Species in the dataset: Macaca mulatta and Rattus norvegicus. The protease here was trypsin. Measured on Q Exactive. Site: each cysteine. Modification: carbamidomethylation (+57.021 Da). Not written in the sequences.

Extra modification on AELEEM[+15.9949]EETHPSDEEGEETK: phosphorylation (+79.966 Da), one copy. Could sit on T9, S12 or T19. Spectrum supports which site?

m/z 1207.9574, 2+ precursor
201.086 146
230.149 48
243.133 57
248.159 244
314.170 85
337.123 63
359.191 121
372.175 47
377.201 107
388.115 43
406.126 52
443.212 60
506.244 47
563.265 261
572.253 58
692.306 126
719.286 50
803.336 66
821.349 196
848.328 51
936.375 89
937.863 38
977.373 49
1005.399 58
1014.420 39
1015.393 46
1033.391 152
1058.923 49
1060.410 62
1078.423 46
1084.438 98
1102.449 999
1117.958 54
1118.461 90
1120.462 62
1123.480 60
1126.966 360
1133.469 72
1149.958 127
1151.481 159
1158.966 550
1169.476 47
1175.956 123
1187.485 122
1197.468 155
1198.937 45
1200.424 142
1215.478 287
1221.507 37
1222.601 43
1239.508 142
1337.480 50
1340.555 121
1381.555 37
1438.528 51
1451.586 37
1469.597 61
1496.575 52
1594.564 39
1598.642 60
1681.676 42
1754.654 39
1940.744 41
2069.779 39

S12 carries the modification: AELEEM[+15.9949]EETHPS[+79.9663]DEEGEETK. Judged by y10 at 1200.424, b10 at 1215.478 and y11 at 1337.480, the fit is to S12 and not to T9. On the basis of y2 at 248.159, y5 at 563.265 and y7 at 821.349, the site that fits is S12, not T19.

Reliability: 99%
Ions assigned: 1102.449 y10-H3PO4, 1158.966 precursor-H3PO4(2+), 1215.478 b10, 563.265 y5, 248.159 y2, 821.349 y7, 1151.481 b10-CH4SO, 1197.468 b10-H2O, 201.086 b2, 1239.508 y11-H3PO4, 1200.424 y10, 692.306 y6, 1175.956 precursor-CH4SO(2+), 1187.485 a10, 1340.555 y12-H3PO4, 359.191 y3-H2O, 377.201 y3, 936.375 y8, 314.170 b3, 803.336 y7-H2O, 1060.410 b9-H2O, 1469.597 y13-H3PO4, 1598.642 y14-H3PO4, 443.212 b4, 1005.399 y9-H3PO4, 572.253 b5, 243.133 internal EL, 1496.575 b13-H3PO4, 406.126 internal EEM[+15.9949], 1438.528 y12, 848.328 b7, 1337.480 y11, 719.286 b6, 1058.923 y18-H3PO4(2+), 977.373 b8, 230.149 y2-H2O, 372.175 internal ELE, 506.244 y4, 1078.423 b9, 1198.937 precursor-H2O(2+), 388.115 internal EEM[+15.9949]-H2O, 1594.564 b13, 2069.779 b18-H3PO4, 1754.654 b15-H3PO4, 1014.420 b9-CH4SO, 937.863 y16-H3PO4(2+), 1381.555 b12-H3PO4